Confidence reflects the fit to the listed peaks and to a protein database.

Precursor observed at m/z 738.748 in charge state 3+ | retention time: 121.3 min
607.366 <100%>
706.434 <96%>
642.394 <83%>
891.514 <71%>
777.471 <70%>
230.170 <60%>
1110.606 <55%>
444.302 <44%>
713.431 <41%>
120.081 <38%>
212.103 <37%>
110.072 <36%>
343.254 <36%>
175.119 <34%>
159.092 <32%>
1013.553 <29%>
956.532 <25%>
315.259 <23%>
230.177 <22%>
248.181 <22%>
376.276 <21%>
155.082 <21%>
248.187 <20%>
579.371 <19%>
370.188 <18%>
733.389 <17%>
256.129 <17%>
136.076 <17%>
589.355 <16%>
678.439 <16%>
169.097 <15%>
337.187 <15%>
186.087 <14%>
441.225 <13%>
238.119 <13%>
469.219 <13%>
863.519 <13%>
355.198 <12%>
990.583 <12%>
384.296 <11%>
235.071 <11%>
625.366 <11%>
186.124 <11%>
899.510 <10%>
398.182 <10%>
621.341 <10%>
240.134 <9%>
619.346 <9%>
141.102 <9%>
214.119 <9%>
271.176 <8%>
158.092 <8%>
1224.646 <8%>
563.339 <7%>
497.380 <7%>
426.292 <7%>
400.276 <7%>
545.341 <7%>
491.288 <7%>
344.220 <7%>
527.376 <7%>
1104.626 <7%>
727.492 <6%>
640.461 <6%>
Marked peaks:
- 136.076: Y immonium
- 141.102: int. AP-CO
- 155.082: int. PG
- 158.092: y(1)-NH3
- 159.092: W immonium
- 169.097: int. AP
- 175.119: y(1)
- 186.087: int. AN
- 186.124: int. NV-CO
- 212.103: int. NP
- 214.119: int. NV
- 230.170: tag ion
- 238.119: int. PAS-H2O
- 240.134: int. APA
- 256.129: int. PAS
- 271.176: y(2)-NH3
- 315.259: a(1)
- 343.254: b(1)
- 355.198: int. PASV
- 398.182: int. PGGW
- 426.292: b(2)-H2O
- 444.302: b(2)
- 469.219: int. PGGWA
- 545.341: y(5)
- 579.371: a(3)
- 589.355: b(3)-H2O
- 607.366: b(3)
- 625.366: y(6)-NH3
- 642.394: y(6)
- 678.439: a(4)
- 706.434: b(4)
- 713.431: y(7)
- 777.471: b(5)
- 863.519: a(6)
- 891.514: b(6)
- 899.510: y(8)
- 956.532: y(9)
- 990.583: b(7)
- 1013.553: y(10)
- 1104.626: b(8)
- 1110.606: y(11)
- 1224.646: y(12)
Plausible peptides:
1. (tmt)-ITYVANVNPGGWAPASVLR, probability 0.99
Molecular formula: C99[13C]4H161N26[15N]O27 | Calculated mass: 2213.2160 Da | Backbone bonds with an ion: 15 of 18 | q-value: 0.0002 | Protein match: Ceramide transfer protein (CERT1, Q9Y5P4) | Location: 577-595 | Species: Homo sapiens | Precursor neutral mass: 2213.222 Da | Order taken from the database: A15-L18

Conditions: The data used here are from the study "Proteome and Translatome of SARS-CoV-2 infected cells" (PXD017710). The sample under study is from Homo sapiens. Conditions of this sample: run type: fraction series; material: cells; fraction: 8. enzyme=trypsin. Peptides were fragmented with HCD and the spectra were recorded on Q Exactive HF.